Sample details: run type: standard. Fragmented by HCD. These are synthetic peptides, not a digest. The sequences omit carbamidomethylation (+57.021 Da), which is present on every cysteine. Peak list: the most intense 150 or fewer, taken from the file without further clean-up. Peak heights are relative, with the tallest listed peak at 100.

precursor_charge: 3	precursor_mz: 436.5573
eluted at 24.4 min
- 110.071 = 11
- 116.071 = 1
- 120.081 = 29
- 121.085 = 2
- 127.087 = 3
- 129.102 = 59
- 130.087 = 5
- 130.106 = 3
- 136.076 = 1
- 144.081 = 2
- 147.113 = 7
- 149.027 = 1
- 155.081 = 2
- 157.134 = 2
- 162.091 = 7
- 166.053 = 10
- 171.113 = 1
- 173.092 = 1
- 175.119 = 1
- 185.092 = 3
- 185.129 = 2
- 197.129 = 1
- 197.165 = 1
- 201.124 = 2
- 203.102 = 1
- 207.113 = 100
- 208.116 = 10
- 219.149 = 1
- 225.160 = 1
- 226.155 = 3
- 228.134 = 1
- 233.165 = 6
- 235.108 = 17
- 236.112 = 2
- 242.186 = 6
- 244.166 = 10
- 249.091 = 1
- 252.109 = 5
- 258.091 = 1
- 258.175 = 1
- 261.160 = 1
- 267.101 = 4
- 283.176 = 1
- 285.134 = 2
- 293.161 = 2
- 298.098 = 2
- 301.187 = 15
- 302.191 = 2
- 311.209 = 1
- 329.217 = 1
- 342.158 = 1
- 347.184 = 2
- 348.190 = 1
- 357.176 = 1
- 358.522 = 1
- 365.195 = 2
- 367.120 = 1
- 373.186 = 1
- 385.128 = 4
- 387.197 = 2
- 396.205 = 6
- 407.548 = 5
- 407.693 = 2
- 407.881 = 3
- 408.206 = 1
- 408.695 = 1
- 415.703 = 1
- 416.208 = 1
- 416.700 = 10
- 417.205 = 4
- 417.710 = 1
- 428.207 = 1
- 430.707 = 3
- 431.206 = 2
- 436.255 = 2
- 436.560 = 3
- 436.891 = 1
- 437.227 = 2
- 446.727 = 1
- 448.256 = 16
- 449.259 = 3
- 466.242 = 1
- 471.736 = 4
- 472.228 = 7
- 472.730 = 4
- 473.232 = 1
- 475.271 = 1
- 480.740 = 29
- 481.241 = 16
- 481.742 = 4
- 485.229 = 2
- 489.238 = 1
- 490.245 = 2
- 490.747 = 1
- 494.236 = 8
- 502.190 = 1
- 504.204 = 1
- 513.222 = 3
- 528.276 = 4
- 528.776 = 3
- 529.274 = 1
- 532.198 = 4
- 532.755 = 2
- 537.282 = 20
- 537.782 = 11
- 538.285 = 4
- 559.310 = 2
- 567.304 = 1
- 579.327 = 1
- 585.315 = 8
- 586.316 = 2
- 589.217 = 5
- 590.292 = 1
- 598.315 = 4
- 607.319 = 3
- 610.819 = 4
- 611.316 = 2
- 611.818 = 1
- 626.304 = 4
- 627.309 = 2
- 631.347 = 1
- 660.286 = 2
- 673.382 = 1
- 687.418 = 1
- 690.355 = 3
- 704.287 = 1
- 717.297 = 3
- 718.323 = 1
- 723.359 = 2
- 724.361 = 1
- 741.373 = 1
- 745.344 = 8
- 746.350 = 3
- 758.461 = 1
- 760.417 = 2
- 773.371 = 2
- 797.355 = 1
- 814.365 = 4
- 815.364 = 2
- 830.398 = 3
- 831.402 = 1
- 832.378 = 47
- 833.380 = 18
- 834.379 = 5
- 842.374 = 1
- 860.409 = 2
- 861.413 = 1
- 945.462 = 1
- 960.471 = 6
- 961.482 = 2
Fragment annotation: 147.113 (y1 +K), 244.166 (y2 +P), 301.187 (y3 +G), 448.256 (y4 +F), 585.315 (y5 +H), 293.161 (y5²⁺), 745.344 (y6 +C), 832.378 (y7 +S), 960.471 (y8 +K), 480.740 (y8²⁺), 537.282 (y9²⁺ +L), 358.522 (y9³⁺), 610.819 (y10²⁺ +F), 407.548 (y10³⁺), 235.108 (b2 +SF), 860.409 (b7), 430.707 (b7²⁺), 532.755 (b9²⁺ +FG), 129.102 (y1-H2O), 130.087 (y1-NH3), 226.155 (y2-H2O), 283.176 (y3-H2O), 814.365 (y7-H2O), 471.736 (y8-H2O²⁺), 472.228 (y8-NH3²⁺), 528.276 (y9-H2O²⁺), 207.113 (a2), 436.560 (precursor³⁺), 127.087 (int. GP-CO), 155.081 (int. GP), 233.165 (int. FL-CO), 242.186 (int. LK), 261.160 (int. FL), 285.134 (int. HF), 298.098 (int. CH), 311.209 (int. LKS-H2O), 329.217 (int. LKS), 342.158 (int. HFG), 367.120 (int. SCH-H2O), 385.128 (int. SCH), 502.190 (int. CHFG), 513.222 (int. KSCH), 532.198 (int. SCHF), 110.071 (imm H), 120.081 (imm F), 121.085 (imm F iso1), 130.106 (y1-H2O iso1), 208.116 (a2 iso1), 236.112 (b2 iso1), 302.191 (y3 iso1), 407.881 (y10³⁺ iso1), 431.206 (b7²⁺ iso1), 436.891 (precursor³⁺ iso1), 437.227 (precursor³⁺ iso2), 449.259 (y4 iso1), 472.730 (y8-NH3²⁺ iso1), 473.232 (y8-NH3²⁺ iso2), 481.241 (y8²⁺ iso1), 481.742 (y8²⁺ iso2), 528.776 (y9-H2O²⁺ iso1), 529.274 (y9-H2O²⁺ iso2), 537.782 (y9²⁺ iso1), 538.285 (y9²⁺ iso2), 586.316 (y5 iso1), 611.316 (y10²⁺ iso1), 611.818 (y10²⁺ iso2), 746.350 (y6 iso1), 815.364 (y7-H2O iso1), 833.380 (y7 iso1), 834.379 (y7 iso2), 861.413 (b7 iso1), 961.482 (y8 iso1)
Candidates, best first:
1) SFLKSCHFGPK 99%
PTMs: only the fixed ones
Formula: C60H90N16O15S
Mass error: +0.6 ppm
Explained intensity: 78%
Backbone bonds with an ion: 10 of 10
Stretches of unproven order: none